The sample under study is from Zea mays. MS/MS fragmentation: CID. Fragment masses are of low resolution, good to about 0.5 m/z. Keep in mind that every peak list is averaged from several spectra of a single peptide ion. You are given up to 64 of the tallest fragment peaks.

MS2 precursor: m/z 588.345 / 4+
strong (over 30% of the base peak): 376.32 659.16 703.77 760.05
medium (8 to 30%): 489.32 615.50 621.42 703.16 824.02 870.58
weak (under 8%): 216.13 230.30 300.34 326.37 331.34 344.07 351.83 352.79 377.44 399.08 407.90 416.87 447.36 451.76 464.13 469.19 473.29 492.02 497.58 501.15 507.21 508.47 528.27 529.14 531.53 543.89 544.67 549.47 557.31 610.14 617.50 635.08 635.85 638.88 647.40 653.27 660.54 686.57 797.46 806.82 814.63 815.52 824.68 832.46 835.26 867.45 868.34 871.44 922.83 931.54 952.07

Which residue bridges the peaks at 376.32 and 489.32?
Subtraction gives 113.00, which matches the residue mass of leucine or isoleucine (L/I) (113.08).

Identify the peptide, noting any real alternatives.
1. [+229.1629]-K[+229.1629]DEAIFNEIQSQLK[+229.1629], 0.99

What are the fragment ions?
y1 +K[+229.1629] 376.32, y2 +L 489.32, y3 +Q 617.50, b5++ 508.47, b7++ +FN 638.88, b8++ +E 703.77, b9++ +I 760.05, b10++ +Q 824.02, b11++ +S 867.45, b12++ +Q 931.54, y1 isotope 377.44

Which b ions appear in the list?
b5, b7, b8, b9, b10, b11 and b12.

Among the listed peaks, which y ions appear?
y1, y2 and y3.